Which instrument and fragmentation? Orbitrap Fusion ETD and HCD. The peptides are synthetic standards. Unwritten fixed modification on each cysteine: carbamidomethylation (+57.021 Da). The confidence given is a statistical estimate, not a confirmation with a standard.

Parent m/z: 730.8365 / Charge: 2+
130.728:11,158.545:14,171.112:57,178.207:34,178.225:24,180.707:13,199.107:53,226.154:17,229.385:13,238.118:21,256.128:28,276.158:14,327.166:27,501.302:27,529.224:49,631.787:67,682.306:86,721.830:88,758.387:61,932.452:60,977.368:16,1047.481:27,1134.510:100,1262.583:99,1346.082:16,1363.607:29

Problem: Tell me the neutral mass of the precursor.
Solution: In daltons, 1459.658, from (m/z − 1.00728) × 2.

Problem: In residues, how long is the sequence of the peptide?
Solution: The peptide has 14 residues.

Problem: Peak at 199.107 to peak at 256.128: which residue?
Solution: The spacing comes out at 57.021. That corresponds to glycine (G), residue mass 57.021.

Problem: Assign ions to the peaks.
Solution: [(276.158, "y2"), (501.302, "y4"), (758.387, "y6"), (932.452, "y8"), (1047.481, "y9"), (1134.510, "y10"), (1262.583, "y12"), (631.787, "y12++"), (1363.607, "y13"), (682.306, "y13++"), (199.107, "b2"), (256.128, "b3"), (327.166, "b4"), (529.224, "b6"), (238.118, "b3-H2O"), (171.112, "a2"), (721.830, "precursor-H2O++"), (226.154, "PK internal")]

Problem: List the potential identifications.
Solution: PTGASDSSPCPKEK
Confidence in the match: very strong, 99%

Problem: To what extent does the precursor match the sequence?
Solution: The error is -2.0 ppm relative to the theoretical m/z of 730.8379.